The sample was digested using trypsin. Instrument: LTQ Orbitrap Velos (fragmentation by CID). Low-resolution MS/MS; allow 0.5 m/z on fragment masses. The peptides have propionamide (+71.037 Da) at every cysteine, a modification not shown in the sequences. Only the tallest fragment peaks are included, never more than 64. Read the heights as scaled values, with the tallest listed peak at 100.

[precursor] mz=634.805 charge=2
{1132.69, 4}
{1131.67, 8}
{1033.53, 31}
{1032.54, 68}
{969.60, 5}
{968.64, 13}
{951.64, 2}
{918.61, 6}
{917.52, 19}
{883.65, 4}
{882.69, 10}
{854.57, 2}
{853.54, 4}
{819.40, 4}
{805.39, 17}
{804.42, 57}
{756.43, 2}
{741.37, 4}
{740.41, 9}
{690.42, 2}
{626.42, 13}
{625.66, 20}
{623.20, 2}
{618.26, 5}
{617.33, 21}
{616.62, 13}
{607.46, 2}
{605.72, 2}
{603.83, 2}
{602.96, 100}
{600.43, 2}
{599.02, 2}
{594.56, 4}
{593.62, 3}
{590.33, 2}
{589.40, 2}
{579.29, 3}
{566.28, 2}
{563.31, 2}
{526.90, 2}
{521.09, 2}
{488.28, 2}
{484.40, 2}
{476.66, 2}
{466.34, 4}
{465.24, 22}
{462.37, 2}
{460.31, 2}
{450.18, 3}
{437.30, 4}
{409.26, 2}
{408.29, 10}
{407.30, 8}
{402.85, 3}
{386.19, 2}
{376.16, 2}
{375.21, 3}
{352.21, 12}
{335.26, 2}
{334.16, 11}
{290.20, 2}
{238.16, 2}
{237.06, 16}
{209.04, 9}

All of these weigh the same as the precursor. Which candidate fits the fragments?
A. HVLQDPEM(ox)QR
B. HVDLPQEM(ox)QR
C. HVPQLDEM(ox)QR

Answer: B
The b and y ion matches total 10 for A, 13 for B and 10 for C.

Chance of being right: 99%
Fragment ions:
- 450.18: y3
- 579.29: y4
- 804.42: y6
- 402.85: y6^2
- 917.52: y7
- 1032.54: y8
- 1131.67: y9
- 237.06: b2
- 352.21: b3
- 465.24: b4
- 819.40: b7
- 334.16: b3-18
- 209.04: a2
- 437.30: a4
- 625.66: precursor-18^2
- 466.34: b4+i
- 805.39: y6+i
- 918.61: y7+i
- 1033.53: y8+i
- 1132.69: y9+i